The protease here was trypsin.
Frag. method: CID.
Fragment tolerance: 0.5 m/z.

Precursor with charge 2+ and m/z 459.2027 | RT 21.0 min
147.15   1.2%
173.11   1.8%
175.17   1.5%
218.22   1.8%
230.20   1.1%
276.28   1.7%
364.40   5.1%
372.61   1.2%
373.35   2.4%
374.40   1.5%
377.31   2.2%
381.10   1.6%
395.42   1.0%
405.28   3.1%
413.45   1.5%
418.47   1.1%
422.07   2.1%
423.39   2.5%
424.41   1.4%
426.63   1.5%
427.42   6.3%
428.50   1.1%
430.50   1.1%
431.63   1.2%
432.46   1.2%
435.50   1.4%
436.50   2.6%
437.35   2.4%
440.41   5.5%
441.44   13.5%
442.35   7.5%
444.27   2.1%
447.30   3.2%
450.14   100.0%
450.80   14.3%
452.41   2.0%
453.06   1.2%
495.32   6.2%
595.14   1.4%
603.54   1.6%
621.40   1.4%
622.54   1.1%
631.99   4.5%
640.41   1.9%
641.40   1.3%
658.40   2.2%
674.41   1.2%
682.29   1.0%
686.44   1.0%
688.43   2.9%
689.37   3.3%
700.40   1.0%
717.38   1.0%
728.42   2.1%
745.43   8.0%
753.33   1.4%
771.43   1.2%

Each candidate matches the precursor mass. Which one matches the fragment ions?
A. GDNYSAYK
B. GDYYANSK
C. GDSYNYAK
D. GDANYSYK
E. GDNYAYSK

GDSYNYAK, labeled C.

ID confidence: high
Identified fragments: 373.35 y6++, 405.28 b4-H2O+, 423.39 b4+, 450.14 prec-H2O++, 495.32 y4+, 658.40 y5+, 728.42 y6-NH3+, 745.43 y6+